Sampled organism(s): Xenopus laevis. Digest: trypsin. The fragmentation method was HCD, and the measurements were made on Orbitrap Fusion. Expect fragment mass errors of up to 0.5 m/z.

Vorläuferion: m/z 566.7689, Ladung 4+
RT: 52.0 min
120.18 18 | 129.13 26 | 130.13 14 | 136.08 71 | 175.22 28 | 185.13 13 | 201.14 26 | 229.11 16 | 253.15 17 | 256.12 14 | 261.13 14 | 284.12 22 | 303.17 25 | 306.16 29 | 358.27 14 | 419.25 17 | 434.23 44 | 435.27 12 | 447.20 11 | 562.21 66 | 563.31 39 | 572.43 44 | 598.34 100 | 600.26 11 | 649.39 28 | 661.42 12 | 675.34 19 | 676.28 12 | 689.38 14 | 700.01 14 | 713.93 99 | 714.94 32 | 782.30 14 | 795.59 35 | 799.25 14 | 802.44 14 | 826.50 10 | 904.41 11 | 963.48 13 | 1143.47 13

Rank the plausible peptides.
  HDGSNFRDLTPGEYIQMAGR | 0.99

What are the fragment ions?
immonium F at 120.18; immonium Y at 136.08; y1 at 175.22; b2 at 253.15; b5²⁺ at 256.12; y3 at 303.17; y4 at 434.23; y4 isotope at 435.27; y5 at 562.21; b10²⁺ at 572.43; b12²⁺ at 649.39; y6 at 675.34; b13²⁺ at 713.93; b14²⁺ at 795.59; b10 at 1143.47